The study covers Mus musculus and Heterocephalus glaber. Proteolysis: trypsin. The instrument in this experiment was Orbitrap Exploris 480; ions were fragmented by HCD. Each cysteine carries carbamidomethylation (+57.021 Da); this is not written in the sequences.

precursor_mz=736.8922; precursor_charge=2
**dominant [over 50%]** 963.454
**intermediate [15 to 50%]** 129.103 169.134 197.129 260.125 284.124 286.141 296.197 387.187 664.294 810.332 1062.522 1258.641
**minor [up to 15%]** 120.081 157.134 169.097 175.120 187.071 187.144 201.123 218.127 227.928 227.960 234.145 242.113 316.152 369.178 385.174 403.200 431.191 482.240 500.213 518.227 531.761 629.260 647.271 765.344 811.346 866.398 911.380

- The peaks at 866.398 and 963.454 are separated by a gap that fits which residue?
  The gap is 97.056, which matches proline (P), residue mass 97.053.

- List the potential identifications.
  TIPVVPTAEFQDR
Estimated confidence: 0.99

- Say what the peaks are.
  120.081 (imm(F)), 175.120 (y1), 187.144 (a2), 197.129 (b2-H2O), 296.197 (int(PVV)), 531.761 (y9(2+)), 765.344 (y6), 866.398 (y7), 963.454 (y8), 1062.522 (y9), 1258.641 (y11)

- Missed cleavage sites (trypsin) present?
  None were missed.

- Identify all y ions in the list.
  y1, y6, y7, y8, y9 and y11.